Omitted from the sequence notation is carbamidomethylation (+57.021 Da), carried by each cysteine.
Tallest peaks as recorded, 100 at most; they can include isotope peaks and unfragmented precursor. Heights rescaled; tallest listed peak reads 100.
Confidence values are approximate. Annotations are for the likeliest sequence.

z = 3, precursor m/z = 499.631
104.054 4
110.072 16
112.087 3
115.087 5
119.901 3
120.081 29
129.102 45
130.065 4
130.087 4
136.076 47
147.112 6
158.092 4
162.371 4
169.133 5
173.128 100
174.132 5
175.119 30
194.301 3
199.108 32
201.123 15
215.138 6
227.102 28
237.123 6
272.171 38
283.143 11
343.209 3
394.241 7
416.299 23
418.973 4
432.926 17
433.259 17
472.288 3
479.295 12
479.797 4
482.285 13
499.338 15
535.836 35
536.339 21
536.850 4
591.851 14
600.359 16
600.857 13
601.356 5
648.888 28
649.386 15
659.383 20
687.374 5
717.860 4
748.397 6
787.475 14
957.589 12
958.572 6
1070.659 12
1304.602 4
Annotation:
112.087,imm R-NH3
158.092,y1-NH3
173.128,a2
174.132,a2 M+1
175.119,y1
199.108,int PE-CO
201.123,b2
227.102,int PE
394.241,y6++
416.299,y3
432.926,y11+++
433.259,y11+++ M+1
479.295,y8++
479.797,y8++ M+1
535.836,y9++
536.339,y9++ M+1
591.851,y10-NH3++
600.359,y10++
600.857,y10++ M+1
601.356,y10++ M+2
648.888,y11++
649.386,y11++ M+1
659.383,y5
787.475,y6
957.589,y8
1070.659,y9
Proposed sequence: SLPELGLKQDKIR
Match confidence: firm, 99%
Modifications: none
Theoretical neutral mass: 1495.8722 Da
Observed mass: 1495.871 Da
Order not shown by the fragments: S1-L2, G6-L7, Q9-D10, K11-I12

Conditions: Organism: Salmo salar. Sample conditions: material: skin mucus; time: 7 weeks of feeding. Digest: trypsin. Acquisition details: instrument Q Exactive, fragmentation HCD.